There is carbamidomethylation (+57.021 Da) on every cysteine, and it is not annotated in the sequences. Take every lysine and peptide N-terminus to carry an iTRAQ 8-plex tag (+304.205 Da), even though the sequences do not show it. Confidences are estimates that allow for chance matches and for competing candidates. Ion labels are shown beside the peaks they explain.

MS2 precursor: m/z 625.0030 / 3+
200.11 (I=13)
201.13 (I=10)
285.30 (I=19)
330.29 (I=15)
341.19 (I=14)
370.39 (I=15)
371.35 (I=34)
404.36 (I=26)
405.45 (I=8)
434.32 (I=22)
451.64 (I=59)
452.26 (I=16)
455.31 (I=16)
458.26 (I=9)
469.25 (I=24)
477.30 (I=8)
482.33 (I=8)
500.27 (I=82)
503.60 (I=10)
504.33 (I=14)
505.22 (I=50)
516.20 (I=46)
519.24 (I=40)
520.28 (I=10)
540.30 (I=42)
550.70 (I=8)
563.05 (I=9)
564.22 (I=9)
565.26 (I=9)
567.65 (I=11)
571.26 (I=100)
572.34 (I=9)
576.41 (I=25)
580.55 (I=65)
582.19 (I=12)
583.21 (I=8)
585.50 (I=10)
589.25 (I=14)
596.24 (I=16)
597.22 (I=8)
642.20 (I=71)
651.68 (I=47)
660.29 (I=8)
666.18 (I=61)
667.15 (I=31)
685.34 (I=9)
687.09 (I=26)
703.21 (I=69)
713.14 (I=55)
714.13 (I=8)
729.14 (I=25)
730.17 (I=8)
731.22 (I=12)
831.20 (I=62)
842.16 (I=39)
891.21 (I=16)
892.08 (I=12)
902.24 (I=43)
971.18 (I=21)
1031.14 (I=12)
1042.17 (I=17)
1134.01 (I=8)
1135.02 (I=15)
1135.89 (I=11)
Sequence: no peptide assigned
Observed mass: 1871.987 Da

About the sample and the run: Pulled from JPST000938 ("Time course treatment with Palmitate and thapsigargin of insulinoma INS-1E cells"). Origin (species): Rattus rattus. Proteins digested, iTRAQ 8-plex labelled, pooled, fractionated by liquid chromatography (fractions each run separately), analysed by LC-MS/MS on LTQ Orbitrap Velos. Conditions of this sample: material: INS-1E insulinoma cells; strain: INS-1E. Peptides were produced with trypsin as the protease. Mass spectrometer: LTQ Orbitrap Velos. Fragmentation method: CID. Fragments were measured at unit resolution, so match them within 0.5 m/z.